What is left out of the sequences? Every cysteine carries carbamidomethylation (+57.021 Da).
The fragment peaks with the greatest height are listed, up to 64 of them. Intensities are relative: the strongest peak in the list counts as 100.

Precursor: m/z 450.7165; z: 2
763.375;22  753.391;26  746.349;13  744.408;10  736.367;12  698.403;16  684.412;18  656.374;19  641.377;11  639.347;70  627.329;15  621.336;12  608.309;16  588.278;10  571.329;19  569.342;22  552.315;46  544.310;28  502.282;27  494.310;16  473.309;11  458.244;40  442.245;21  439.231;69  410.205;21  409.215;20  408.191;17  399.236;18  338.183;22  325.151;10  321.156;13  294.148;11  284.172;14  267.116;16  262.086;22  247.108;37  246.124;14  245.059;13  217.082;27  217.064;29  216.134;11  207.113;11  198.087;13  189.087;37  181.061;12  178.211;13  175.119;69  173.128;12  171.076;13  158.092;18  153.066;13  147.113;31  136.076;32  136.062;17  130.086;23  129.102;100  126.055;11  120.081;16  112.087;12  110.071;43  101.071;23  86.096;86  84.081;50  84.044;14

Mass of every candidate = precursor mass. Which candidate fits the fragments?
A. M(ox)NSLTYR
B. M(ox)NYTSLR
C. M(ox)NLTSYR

M(ox)NSLTYR, option A. Counting the matched b and y ions gives 7 for A, 4 for B and 5 for C.

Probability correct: 0.99
Marked peaks: immonium L/I 86.10; immonium R-17 112.09; immonium Y 136.08; y1-17 158.09; y1 175.12; b2-64 198.09; b2-17 245.06; b2 262.09; y2-17 321.16; y2 338.18; y3 439.23; y4 552.32; y5-18 621.34; y5 639.35; y6-17 736.37; y6 753.39